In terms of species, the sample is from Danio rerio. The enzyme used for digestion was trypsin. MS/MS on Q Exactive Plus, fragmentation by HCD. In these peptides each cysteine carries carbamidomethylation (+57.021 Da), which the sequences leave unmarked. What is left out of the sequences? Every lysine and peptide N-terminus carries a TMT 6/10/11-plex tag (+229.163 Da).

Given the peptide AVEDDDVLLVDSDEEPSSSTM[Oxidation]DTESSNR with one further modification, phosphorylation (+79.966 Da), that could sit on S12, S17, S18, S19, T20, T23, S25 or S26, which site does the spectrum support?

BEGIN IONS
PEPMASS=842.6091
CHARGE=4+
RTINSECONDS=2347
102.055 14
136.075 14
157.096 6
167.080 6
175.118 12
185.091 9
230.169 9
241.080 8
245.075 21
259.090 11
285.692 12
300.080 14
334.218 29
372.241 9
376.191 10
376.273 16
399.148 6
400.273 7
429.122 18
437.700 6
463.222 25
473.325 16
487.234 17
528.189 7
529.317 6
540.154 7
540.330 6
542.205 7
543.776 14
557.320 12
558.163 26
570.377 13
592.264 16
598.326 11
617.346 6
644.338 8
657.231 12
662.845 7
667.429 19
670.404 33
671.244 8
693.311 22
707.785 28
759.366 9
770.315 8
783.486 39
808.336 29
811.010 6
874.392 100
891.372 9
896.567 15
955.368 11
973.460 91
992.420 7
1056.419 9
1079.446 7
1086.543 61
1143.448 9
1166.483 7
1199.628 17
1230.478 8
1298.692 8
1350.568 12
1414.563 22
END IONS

With the modification on S12 there is a fit to y13++ at 707.785 and y13 at 1414.563; with it on S17 there is not. y13++ at 707.785, y11 at 1230.478 and y13 at 1414.563: consistent with S12, not with S18. The assignment to S12 agrees with y13++ at 707.785, y10 at 1143.448 and y13 at 1414.563, while the assignment to S19 does not. With the modification at S12, the peptide reads AVEDDDVLLVDS[Phospho]DEEPSSSTM[Oxidation]DTESSNR.

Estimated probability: 99%
Peak annotations: 102.055 = imm. E | 157.096 = internal PS-CO | 167.080 = internal PS-H2O | 175.118 = y1 | 185.091 = internal PS | 230.169 = cleaved tag | 241.080 = internal EE-H2O | 245.075 = internal ED | 259.090 = internal EE | 376.191 = y3 | 400.273 = b2 | 463.222 = y4 | 529.317 = b3 | 592.264 = y5 | 644.338 = b4 | 693.311 = y6 | 707.785 = y13++ | 759.366 = b5 | 808.336 = y7 | 874.392 = b6 | 891.372 = y8-CH4SO | 955.368 = y8 | 973.460 = b7 | 992.420 = y9-CH4SO | 1056.419 = y9 | 1079.446 = y10-CH4SO | 1086.543 = b8 | 1143.448 = y10 | 1166.483 = y11-CH4SO | 1199.628 = b9 | 1230.478 = y11 | 1298.692 = b10 | 1350.568 = y13-CH4SO | 1414.563 = y13